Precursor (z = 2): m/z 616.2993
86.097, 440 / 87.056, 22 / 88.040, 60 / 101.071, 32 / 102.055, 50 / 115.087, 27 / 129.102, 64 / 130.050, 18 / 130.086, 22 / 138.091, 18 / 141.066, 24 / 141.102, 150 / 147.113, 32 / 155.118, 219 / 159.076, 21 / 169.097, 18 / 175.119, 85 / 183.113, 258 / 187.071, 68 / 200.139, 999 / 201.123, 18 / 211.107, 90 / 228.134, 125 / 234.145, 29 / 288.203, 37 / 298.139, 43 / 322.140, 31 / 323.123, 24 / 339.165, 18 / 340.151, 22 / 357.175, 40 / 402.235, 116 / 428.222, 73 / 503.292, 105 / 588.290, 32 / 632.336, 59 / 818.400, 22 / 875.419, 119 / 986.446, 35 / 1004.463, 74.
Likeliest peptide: NIEGGEESQLR
P(correct): 99%
Mods: none
Calculated monoisotopic mass: 1230.5840 Da
Precursor mass error: +0.0 ppm
Bonds covered: 7 of 10
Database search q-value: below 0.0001
Source protein: Glutamate--tRNA ligase (gltX, A0A0B6ADX5)
Taxon: Priestia megaterium
Measured neutral mass: 1230.584 Da
Assignments:
| m/z | ion |
|---|---|
| 86.097 | immonium L/I |
| 87.056 | a1 |
| 101.071 | immonium Q |
| 102.055 | immonium E |
| 159.076 | internal EG-CO |
| 175.119 | y1 |
| 187.071 | internal EG |
| 200.139 | a2 |
| 211.107 | b2-NH3 |
| 228.134 | b2 |
| 288.203 | y2 |
| 339.165 | b3-H2O |
| 340.151 | b3-NH3 |
| 357.175 | b3 |
| 503.292 | y4 |
| 632.336 | y5 |
| 818.400 | y7 |
| 875.419 | y8 |
| 986.446 | y9-H2O |
| 1004.463 | y9 |

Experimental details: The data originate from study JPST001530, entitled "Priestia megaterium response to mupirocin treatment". Sample organism: Priestia megaterium NBRC 15308 = ATCC 14581. Sample details: strain: NBRC 15308 (ATCC 14581). Digestion: trypsin. Spectra from Q Exactive.